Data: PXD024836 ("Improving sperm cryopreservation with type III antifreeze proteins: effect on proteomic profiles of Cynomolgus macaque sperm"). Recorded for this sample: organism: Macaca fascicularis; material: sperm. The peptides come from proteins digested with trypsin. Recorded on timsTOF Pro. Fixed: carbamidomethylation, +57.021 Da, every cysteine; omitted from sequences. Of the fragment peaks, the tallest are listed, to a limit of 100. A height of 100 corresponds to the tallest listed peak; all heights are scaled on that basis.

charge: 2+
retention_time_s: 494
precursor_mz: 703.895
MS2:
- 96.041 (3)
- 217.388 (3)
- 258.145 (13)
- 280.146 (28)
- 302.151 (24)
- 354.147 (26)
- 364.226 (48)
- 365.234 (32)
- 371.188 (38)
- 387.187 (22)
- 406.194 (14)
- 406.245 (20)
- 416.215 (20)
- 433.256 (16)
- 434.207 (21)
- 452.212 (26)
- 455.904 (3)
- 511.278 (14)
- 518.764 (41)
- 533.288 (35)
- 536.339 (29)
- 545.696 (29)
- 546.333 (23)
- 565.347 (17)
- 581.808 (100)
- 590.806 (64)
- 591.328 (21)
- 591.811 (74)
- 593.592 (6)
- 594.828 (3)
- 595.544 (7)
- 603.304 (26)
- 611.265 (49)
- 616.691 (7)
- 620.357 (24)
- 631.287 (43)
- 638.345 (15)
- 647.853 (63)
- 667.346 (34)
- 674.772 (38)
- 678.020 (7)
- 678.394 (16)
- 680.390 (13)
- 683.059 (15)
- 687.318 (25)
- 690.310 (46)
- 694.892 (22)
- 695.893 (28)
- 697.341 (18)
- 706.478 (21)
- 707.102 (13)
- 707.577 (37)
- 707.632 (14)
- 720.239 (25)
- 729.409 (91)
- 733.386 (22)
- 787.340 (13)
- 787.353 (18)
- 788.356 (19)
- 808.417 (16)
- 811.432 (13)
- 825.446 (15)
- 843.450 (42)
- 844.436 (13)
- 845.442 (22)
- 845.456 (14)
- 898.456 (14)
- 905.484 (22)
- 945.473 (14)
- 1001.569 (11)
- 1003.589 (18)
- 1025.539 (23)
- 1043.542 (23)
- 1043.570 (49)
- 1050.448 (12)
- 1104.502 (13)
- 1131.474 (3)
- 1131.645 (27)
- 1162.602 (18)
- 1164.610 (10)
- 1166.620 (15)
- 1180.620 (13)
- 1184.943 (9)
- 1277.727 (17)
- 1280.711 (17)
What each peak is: y2-H2O at 258.145; b3 at 364.226; y3-H2O at 387.187; b4-H2O at 433.256; y4 at 533.288; b5-H2O at 546.333; y10-H2O(2+) at 581.808; y10(2+) at 590.806; y11-H2O(2+) at 638.345; b6 at 678.394; prec-H2O(2+) at 694.892; y6 at 729.409; y7-H2O at 825.446; y7 at 843.450; y9-H2O at 1025.539; y9 at 1043.570; b10 at 1131.645; y10-H2O at 1162.602; y10 at 1180.620
Leading candidate: LIHSLNPVKEEK
Assignment confidence: confident, 99%
PTMs: none
Chemical formula: C63H107N17O19
Calculated monoisotopic mass: 1405.7929 Da
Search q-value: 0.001